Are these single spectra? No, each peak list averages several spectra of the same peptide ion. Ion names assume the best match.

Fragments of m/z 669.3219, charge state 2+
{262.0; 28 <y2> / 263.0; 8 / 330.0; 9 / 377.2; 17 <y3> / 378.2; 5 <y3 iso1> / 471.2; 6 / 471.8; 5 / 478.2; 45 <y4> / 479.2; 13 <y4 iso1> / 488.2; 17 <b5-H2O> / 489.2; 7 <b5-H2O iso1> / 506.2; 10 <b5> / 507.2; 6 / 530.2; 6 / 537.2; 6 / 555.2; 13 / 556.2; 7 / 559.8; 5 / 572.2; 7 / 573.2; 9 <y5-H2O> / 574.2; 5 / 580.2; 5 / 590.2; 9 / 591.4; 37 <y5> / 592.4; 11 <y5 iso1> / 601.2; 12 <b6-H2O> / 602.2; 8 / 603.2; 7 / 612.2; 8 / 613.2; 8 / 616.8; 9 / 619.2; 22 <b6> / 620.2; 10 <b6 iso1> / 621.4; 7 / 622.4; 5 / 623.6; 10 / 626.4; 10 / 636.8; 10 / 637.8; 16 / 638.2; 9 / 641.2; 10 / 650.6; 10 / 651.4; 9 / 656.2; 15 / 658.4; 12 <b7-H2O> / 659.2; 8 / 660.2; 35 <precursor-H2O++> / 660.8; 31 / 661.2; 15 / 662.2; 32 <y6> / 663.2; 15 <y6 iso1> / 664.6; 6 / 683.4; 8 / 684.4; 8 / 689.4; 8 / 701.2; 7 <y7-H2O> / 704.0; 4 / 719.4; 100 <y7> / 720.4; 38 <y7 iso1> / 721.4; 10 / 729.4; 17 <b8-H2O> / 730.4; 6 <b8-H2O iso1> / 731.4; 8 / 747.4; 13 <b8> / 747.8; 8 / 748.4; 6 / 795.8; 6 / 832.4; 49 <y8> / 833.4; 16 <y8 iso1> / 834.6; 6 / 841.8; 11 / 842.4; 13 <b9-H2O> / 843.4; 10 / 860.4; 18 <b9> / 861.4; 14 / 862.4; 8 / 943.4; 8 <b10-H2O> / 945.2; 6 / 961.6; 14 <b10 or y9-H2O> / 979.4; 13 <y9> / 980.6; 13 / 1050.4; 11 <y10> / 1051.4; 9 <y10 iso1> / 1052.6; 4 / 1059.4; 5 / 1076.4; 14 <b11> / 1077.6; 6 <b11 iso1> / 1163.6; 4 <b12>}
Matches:
#1 SAEAM[+15.9949]LGALTDSR (0.99)
Calculated monoisotopic mass: 1336.6293 Da | Share of listed intensity explained: 61% | Backbone bonds with an ion: 10 of 12 | Residues whose order the peaks leave open: S1-E3

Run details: Sample origin: Danio rerio. Fragmentation method: CID. Fragments were measured at unit resolution, so match them within 0.5 m/z.